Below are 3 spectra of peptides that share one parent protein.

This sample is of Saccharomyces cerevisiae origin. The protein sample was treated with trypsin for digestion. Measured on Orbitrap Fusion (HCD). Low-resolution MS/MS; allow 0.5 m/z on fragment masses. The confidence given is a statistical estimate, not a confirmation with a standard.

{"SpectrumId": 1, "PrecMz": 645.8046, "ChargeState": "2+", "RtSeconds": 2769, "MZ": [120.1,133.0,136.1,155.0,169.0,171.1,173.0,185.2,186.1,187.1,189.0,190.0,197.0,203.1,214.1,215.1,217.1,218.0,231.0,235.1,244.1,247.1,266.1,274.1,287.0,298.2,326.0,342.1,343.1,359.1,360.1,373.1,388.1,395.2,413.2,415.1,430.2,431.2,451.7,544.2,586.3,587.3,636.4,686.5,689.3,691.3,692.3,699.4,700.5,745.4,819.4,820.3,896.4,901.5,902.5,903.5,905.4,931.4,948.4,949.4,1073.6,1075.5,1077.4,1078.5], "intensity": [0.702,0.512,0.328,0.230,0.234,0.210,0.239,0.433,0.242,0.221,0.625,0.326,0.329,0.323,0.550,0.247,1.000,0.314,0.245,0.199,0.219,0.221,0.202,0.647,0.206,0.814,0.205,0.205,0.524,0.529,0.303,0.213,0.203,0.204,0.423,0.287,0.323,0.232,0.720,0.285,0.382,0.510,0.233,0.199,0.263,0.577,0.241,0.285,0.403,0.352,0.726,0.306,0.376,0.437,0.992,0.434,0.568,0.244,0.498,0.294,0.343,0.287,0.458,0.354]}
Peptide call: VNEEQFMDLR[+10.0083] [high, 99%]
Assignments:
mz,ion
185.2,y1+
298.2,y2+
413.2,y3+
544.2,y4+
691.3,y5+
819.4,y6+
948.4,y7+
1077.4,y8+
214.1,b2+
343.1,b3+
395.2,y3-H2O+
931.4,y7-NH3+
197.0,b2-NH3+
326.0,b3-NH3+
120.1,immonium F
692.3,y5+ 13C
820.3,y6+ 13C
949.4,y7+ 13C
1078.5,y8+ 13C

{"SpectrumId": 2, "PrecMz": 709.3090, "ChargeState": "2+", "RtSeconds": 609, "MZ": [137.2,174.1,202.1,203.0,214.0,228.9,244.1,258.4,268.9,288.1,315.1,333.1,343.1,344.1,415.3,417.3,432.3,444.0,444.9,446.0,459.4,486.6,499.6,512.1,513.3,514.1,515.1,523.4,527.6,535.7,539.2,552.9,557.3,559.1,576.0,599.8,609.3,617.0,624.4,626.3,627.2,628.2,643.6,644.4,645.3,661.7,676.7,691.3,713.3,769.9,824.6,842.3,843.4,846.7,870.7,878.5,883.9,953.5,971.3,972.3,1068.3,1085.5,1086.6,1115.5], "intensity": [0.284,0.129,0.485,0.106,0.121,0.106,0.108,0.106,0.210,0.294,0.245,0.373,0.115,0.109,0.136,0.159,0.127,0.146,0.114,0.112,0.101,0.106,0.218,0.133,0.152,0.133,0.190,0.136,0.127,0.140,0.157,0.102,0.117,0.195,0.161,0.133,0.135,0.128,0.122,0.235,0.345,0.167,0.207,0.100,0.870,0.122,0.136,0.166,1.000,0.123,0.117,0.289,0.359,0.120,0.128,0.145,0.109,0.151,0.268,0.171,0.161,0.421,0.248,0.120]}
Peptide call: NSMNEESSGNVNK[+8.0142] [high, 99%]
Assignments:
mz,ion
539.2,y5+
626.3,y6+
713.3,y7+
842.3,y8+
971.3,y9+
1085.5,y10+
202.1,b2+
333.1,b3+
576.0,b5+
315.1,b3-H2O+
559.1,b5-NH3+
174.1,a2+
972.3,y9+ 13C
1086.6,y10+ 13C

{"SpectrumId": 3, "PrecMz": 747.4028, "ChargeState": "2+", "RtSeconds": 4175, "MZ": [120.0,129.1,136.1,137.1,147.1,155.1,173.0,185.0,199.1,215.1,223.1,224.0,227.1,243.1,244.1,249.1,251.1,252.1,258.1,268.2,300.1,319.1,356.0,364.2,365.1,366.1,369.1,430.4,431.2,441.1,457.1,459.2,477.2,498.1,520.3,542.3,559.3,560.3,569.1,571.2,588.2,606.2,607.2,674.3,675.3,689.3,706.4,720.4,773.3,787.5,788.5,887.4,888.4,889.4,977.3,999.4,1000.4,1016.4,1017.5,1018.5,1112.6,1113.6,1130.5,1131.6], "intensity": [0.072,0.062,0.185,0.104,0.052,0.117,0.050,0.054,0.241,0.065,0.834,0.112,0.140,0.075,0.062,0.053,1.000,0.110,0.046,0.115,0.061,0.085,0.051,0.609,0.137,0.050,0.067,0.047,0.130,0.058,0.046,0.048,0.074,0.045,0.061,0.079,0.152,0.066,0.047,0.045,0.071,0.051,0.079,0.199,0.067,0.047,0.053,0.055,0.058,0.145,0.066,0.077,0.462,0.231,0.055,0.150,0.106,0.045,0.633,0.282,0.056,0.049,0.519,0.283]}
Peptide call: SYILETIDQYLK[+8.0142] [high, 99%]
Assignments:
mz,ion
155.1,y1+
268.2,y2+
431.2,y3+
559.3,y4+
674.3,y5+
787.5,y6+
888.4,y7+
1017.5,y8+
1130.5,y9+
251.1,b2+
364.2,b3+
477.2,b4+
606.2,b5+
542.3,y4-NH3+
999.4,y8-H2O+
1112.6,y9-H2O+
459.2,b4-H2O+
689.3,b6-H2O+
223.1,a2+
136.1,immonium Y
365.1,b3+ 13C
560.3,y4+ 13C
675.3,y5+ 13C
788.5,y6+ 13C
889.4,y7+ 13C
1000.4,y8-H2O+ 13C
1018.5,y8+ 13C
1131.6,y9+ 13C

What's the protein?
Ribosomal RNA-processing protein 12 (RRP12, Q12754).

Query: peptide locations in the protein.
VNEEQFMDLR (464-473), SYILETIDQYLK (669-680), NSMNEESSGNVNK (700-712).

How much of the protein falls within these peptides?
Sequence coverage: 35/1228 residues, 3%.